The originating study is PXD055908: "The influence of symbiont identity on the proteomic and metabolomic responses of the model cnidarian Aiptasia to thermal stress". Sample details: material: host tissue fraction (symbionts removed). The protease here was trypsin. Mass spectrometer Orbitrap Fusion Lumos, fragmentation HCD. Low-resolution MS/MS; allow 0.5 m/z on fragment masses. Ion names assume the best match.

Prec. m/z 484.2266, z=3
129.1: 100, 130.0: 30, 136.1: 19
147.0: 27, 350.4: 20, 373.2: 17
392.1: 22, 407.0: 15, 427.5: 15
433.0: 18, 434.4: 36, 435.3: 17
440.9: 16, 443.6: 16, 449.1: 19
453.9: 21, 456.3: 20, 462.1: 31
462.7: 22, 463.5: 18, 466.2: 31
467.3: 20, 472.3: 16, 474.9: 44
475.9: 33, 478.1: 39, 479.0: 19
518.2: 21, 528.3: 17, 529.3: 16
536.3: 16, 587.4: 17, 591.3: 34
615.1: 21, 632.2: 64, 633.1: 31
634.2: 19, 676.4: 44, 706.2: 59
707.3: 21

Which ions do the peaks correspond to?
  129.1 y1-H2O
  632.2 b6
  706.2 y7
  478.1 precursor-H2O^3
  591.3 y6
  466.2 b9^2
  633.1 b6+i
  147.0 y1
  392.1 y4
  707.3 y7+i
  615.1 b6-NH3
  518.2 b5
  373.2 b7^2

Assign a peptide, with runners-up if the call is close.
KGC(cam)GDNIDAQSASK, probability 0.99

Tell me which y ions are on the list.
y1, y4, y6 and y7.

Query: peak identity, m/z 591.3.
Peak at m/z 591.3, assigned y6: the last 6 residues (AQSASK), charge 1+.